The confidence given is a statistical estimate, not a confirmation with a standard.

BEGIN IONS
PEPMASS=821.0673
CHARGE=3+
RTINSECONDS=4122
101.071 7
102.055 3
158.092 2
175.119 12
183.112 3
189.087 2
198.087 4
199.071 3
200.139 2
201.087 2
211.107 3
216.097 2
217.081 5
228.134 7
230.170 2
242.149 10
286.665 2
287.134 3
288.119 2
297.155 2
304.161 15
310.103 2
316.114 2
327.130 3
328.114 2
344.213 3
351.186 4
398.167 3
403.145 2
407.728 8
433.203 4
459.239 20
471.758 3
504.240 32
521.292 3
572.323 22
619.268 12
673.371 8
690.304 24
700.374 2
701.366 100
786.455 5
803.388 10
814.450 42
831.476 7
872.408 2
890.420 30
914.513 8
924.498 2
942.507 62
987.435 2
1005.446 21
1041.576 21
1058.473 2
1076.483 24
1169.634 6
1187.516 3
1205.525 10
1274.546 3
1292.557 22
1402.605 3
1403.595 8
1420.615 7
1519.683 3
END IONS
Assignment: (+229.16)-NDLQ(+0.98)LQVQSEADSLADAEER - 99%
PTMs: a TMT 6/10/11-plex tag on the N-terminus and deamidation on Q4; Calculated mass: 2460.1819 Da; Share of listed intensity explained: 93%; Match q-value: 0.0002; Precursor neutral mass: 2460.180 Da
Ion assignments: 175.12 y1 | 304.16 y2 | 433.20 y3 | 504.24 y4 | 619.27 y5 | 690.30 y6 | 803.39 y7 | 890.42 y8 | 1005.45 y9 | 1076.48 y10 | 1205.53 y11 | 1292.56 y12 | 1420.62 y13 | 1519.68 y14 | 344.21 b1 | 459.24 b2 | 572.32 b3 | 701.37 b4 | 814.45 b5 | 942.51 b6 | 1041.58 b7 | 1169.63 b8 | 158.09 y1-NH3 | 287.13 y2-NH3 | 872.41 y8-H2O | 987.44 y9-H2O | 1058.47 y10-H2O | 1187.52 y11-H2O | 1274.55 y12-H2O | 1402.61 y13-H2O | 1403.60 y13-NH3 | 924.50 b6-H2O | 673.37 a4 | 786.46 a5 | 914.51 a6 | 189.09 internal-SE-CO | 198.09 internal-QS-H2O | 199.07 internal-SE-H2O | 200.14 internal-QV-CO | 201.09 internal-EA | 216.10 internal-QS | 217.08 internal-SE | 228.13 internal-QV | 242.15 internal-LQ | 288.12 internal-SEA | 316.11 internal-EAD | 403.15 internal-SEAD | 101.07 immonium Q | 102.06 immonium E | 230.17 tag ion

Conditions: Taxon: Mus musculus. Recorded for this sample: strain: C57BL/6J; material: quadriceps muscle; extract: TiO2 phosphopeptide enrichment (acetyl-lysine flow-through); sex: female; mixed groups: young, aged, aged + Corylin, pooled reference. For digestion, trypsin was used. Which instrument? Orbitrap Fusion Lumos.